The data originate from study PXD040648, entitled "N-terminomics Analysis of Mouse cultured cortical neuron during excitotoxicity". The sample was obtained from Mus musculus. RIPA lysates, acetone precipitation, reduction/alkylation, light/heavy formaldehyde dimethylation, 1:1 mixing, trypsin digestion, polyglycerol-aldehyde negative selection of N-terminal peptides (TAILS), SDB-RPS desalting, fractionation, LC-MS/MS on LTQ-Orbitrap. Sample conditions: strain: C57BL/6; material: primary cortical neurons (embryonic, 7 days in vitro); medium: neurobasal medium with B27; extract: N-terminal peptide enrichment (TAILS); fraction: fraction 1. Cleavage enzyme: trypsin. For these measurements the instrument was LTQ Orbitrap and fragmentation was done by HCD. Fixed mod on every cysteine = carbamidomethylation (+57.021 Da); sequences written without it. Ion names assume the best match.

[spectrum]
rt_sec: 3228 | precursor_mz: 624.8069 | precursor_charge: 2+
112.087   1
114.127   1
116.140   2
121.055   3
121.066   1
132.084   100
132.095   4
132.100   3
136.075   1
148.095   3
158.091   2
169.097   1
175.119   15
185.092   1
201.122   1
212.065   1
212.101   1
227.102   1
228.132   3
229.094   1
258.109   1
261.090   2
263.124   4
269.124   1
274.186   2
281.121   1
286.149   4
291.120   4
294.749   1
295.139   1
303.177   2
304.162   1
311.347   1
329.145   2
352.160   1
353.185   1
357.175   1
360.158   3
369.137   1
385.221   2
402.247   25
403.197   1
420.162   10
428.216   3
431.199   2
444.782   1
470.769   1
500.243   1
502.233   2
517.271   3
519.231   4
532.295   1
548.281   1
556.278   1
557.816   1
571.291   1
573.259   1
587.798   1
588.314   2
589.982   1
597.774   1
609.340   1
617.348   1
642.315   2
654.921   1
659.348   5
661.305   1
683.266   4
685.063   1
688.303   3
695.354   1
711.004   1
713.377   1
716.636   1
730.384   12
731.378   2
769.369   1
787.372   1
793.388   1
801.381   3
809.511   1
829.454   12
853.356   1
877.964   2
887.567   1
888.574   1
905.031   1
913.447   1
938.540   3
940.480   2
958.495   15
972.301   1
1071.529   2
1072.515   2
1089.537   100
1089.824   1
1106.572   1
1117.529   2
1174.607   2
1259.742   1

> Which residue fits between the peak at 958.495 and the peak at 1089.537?
Gap 131.042: methionine (M), residue mass 131.040.

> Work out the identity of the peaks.
1089.54 y_10, 132.08 a_1, 402.25 y_3, 958.50 y_9, 175.12 y_1, 730.38 y_7, 829.45 y_8, 420.16 b_3, 659.35 y_6, 291.12 b_2, 286.15 y_2-NH3, 263.12 a_2, 519.23 b_4, 517.27 y_4, 360.16 int(MEV), 228.13 int(VQ), 1072.52 y_10-NH3, 261.09 int(ME), 303.18 y_2, 329.15 int(AAAD), 588.31 y_5, 158.09 y_1-NH3, 385.22 y_3-NH3, 431.20 int(MEVA), 1071.53 y_10-H2O, 940.48 y_9-H2O, 642.32 y_6-NH3, 500.24 y_4-NH3, 661.31 b_6, 357.18 int(AADV), 112.09 R-NH3 immonium, 258.11 int(AAD)

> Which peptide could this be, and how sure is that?
[Dimethyl]-MMEVAAADVQR
Match probability: 90%

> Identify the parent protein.
Cytosolic non-specific dipeptidase (Cndp2, Q9D1A2), residues 44 to 54.